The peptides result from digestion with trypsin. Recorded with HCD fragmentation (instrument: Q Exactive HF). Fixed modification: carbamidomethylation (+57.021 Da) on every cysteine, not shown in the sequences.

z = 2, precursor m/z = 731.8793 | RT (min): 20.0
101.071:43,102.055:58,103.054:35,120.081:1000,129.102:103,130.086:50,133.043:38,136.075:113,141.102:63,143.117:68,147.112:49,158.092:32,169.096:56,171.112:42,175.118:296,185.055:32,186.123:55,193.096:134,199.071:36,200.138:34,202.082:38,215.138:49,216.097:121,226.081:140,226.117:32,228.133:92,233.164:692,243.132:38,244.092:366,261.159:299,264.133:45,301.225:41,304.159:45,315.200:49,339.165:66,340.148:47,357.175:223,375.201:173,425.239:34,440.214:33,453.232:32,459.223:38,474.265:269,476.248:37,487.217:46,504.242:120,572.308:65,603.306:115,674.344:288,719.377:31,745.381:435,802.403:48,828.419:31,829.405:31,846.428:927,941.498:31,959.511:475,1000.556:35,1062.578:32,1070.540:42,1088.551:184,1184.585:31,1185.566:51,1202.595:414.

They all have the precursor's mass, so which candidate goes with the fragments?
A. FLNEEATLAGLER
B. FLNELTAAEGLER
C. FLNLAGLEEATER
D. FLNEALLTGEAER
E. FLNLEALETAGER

B - FLNELTAAEGLER.

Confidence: almost certain
Peak identities:
m/z 175.118: y(1)+
m/z 304.159: y(2)+
m/z 474.265: y(4)+
m/z 603.306: y(5)+
m/z 674.344: y(6)+
m/z 745.381: y(7)+
m/z 846.428: y(8)+
m/z 959.511: y(9)+
m/z 1088.551: y(10)+
m/z 1202.595: y(11)+
m/z 261.159: b(2)+
m/z 375.201: b(3)+
m/z 504.242: b(4)+
m/z 158.092: y(1)-NH3+
m/z 828.419: y(8)-H2O+
m/z 829.405: y(8)-NH3+
m/z 941.498: y(9)-H2O+
m/z 1070.540: y(10)-H2O+
m/z 1184.585: y(11)-H2O+
m/z 1185.566: y(11)-NH3+
m/z 487.217: b(4)-NH3+
m/z 233.164: a(2)+
m/z 476.248: a(4)+
m/z 143.117: internal GL-CO
m/z 171.112: internal GL
m/z 200.138: internal LN-CO
m/z 215.138: internal LT
m/z 216.097: internal NE-CO
m/z 226.081: internal NE-H2O
m/z 228.133: internal LN
m/z 243.132: internal EL
m/z 244.092: internal NE
m/z 339.165: internal LNE-H2O
m/z 357.175: internal LNE
m/z 102.055: imm(E)
m/z 120.081: imm(F)